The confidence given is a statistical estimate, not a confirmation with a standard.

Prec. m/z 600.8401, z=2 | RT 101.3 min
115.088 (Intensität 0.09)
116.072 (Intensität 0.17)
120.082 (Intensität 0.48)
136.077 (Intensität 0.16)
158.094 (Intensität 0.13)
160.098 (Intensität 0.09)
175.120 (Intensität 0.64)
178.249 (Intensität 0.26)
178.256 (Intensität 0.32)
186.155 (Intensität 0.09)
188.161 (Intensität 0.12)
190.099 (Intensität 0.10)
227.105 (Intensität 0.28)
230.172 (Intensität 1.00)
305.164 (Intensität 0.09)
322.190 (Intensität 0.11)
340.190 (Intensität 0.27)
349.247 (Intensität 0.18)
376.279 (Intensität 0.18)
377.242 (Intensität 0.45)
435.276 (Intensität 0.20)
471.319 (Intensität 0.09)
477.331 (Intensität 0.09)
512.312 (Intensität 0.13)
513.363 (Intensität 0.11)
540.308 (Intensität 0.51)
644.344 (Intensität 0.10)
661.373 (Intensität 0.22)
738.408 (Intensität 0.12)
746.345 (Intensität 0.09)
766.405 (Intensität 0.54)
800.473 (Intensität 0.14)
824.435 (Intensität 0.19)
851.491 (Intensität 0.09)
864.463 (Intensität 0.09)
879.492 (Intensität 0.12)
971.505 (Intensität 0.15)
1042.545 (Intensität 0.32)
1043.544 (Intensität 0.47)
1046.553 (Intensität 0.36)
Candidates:
1) (tmt)-FYPELFR [0.98]
Mods: a TMT 6/10/11-plex tag on the N-terminus | Elemental formula: C57[13C]4H86N11[15N]O13 | Monoisotopic mass: 1199.6542 Da | Mass error: +9.5 ppm | Backbone bonds with an ion: 5 of 6 | From protein: Alpha-S1-casein (CSN1S1, P02662) | Species: Bos taurus | Neutral mass: 1199.666 Da | Specificity: one end was not made by the enzyme | Order not fixed by the main ion series: P3-E4
Assignments: 120.08 = imm(F); 136.08 = imm(Y); 158.09 = y1-NH3; 175.12 = y1; 227.11 = internal PE; 230.17 = whole tag; 305.16 = y2-NH3; 322.19 = y2; 340.19 = internal PEL; 349.25 = a1; 377.24 = b1; 435.28 = y3; 512.31 = a2; 540.31 = b2; 644.34 = y5-NH3; 661.37 = y5; 738.41 = a4; 766.41 = b4; 824.44 = y6; 851.49 = a5; 879.49 = b5

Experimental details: The sample is from Desulfitobacterium hafniense DCB-2. Proteolytic enzyme: trypsin. Instrument: Orbitrap Fusion Lumos, HCD.